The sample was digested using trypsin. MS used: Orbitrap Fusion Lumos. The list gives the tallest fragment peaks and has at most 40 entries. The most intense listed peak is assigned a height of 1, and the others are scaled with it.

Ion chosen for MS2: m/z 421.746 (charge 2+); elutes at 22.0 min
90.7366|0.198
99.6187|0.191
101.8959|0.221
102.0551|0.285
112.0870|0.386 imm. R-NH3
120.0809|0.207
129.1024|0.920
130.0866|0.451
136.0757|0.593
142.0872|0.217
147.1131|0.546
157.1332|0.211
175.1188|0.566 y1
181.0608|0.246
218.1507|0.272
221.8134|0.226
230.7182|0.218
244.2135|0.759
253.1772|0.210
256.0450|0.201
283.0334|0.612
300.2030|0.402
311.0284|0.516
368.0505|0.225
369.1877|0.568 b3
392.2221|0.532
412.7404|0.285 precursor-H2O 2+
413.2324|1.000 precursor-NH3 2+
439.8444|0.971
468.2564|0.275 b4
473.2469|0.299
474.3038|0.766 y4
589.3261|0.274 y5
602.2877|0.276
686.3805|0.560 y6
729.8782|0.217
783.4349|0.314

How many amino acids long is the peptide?
7 amino acid residues.

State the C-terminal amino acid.
Arginine [R].

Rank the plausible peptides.
1. RPDVISR (99%)

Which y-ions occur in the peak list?
y1, y4, y5 and y6.

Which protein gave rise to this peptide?
cysteine--tRNA ligase (EHI_169700, C4M8V1), residues 208 to 214.

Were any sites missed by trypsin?
No missed sites.